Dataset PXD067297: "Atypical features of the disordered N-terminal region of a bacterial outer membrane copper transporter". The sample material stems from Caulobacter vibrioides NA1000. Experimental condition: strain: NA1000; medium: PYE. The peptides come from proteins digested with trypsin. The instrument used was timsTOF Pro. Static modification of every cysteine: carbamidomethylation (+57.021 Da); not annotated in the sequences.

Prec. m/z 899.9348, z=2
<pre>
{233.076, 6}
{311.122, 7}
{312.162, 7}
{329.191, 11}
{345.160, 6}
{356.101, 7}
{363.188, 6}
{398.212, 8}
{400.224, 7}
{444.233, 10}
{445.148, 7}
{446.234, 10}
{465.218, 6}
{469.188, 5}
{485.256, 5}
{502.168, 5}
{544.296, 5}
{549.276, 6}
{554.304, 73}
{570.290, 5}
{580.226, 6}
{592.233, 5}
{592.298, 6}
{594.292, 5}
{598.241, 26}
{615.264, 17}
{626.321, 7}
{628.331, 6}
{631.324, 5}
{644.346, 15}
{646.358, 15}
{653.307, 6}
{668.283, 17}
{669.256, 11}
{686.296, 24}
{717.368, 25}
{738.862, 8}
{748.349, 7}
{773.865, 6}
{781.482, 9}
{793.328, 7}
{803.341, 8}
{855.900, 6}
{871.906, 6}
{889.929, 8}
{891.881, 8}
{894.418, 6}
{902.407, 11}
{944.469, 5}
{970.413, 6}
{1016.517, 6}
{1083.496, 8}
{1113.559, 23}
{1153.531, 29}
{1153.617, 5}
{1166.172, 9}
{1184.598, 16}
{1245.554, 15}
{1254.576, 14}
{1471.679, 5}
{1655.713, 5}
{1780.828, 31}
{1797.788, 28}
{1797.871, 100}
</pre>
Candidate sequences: {"QLEDEAPADLYPGAPGR": "90%"}
Formula: C78H119N21O28
Monoisotopic mass: 1797.8533 Da
Mass error: +0.9 ppm
Matched intensity: 36%
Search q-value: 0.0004
Order not fixed by the main ion series: Q1-E5, A8-L10, P12-G13, P15-R17
Ion assignments: y3-NH3 = 312.162 | y3 = 329.191 | y4 = 400.224 | b4-NH3 = 469.188 | y6 = 554.304 | b5-NH3 = 598.241 | b5 = 615.264 | b6-H2O = 668.283 | b6-NH3 = 669.256 | b6 = 686.296 | y7 = 717.368 | y10 = 1016.517 | y11 = 1113.559 | y12 = 1184.598 | b11 = 1245.554